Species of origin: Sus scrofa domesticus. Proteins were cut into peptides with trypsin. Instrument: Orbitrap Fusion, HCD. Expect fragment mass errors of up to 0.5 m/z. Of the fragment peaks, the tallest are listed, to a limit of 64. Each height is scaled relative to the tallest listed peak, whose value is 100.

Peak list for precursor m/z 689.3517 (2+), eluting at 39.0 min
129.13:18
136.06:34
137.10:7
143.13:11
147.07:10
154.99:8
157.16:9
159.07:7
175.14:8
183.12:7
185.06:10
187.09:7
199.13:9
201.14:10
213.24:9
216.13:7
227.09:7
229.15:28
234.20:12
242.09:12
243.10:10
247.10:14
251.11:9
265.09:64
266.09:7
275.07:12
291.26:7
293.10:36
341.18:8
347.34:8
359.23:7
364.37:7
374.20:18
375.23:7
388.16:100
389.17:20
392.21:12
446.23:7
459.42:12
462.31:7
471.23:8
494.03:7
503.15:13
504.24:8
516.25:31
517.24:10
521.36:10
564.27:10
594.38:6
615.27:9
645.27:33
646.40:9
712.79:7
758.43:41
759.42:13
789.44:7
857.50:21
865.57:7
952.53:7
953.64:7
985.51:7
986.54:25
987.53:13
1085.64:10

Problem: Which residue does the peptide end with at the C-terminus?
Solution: Residue: lysine (K).

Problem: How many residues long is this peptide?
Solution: 13 residues long.

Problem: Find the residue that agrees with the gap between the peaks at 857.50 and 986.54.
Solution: Observed 129.04, residue mass 129.04, matched to glutamate (E).

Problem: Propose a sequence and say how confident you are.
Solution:
1. EYVEVLEGAPGSK [confident]

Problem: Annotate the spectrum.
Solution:
147.07,y1
234.20,y2
291.26,y3
388.16,y4
459.42,y5
516.25,y6
645.27,y7
758.43,y8
857.50,y9
986.54,y10
1085.64,y11
293.10,b2
392.21,b3
521.36,b4
129.13,y1-H2O
216.13,y2-H2O
275.07,b2-H2O
374.20,b3-H2O
503.15,b4-H2O
265.09,a2
136.06,immonium Y
389.17,y4+i
517.24,y6+i
646.40,y7+i
759.42,y8+i
987.53,y10+i

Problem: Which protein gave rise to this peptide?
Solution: Porcine seminal protein I (PSP-I, A0A8D1V9I4), residues 75 to 87.

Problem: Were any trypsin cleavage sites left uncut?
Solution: None were missed.

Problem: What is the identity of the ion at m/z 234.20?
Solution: m/z: 234.20 | Ion: y2 | Description: the last 2 residues (SK), charge 1+